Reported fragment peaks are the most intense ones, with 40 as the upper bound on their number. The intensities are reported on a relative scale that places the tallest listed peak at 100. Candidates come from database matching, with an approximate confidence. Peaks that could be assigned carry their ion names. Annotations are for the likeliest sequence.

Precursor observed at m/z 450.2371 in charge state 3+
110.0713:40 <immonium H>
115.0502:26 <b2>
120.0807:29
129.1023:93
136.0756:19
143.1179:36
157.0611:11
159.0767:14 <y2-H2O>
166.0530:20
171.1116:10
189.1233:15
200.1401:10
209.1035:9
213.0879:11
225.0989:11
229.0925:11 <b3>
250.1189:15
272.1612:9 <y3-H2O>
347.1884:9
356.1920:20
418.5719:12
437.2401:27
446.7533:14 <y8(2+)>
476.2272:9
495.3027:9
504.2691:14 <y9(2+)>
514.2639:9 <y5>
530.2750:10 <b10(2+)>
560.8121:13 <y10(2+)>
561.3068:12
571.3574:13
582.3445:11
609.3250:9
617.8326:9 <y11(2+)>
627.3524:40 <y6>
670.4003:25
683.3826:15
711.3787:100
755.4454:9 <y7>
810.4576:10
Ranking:
1) GGNIDHKISHLGT - 0.99
Calculated monoisotopic mass: 1347.6895 Da
Precursor error: -0.0 ppm
Matched intensity: 28%
Bonds covered: 8 of 12
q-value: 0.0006
Source protein: Ankyrin repeat and SOCS box protein 9 (ASB9, Q96DX5)
Residues: 157-169
Species: Homo sapiens
Order taken from the database: S9-H10, L11-T13

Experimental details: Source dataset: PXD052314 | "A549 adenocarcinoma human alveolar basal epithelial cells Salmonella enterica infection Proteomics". Species listed for the study: Escherichia coli and Homo sapiens. The sample: strain: A549; material: cells. No digest: the peptides were measured without adding a protease. Tandem mass spectra were obtained on Orbitrap Exploris 480 by means of HCD fragmentation.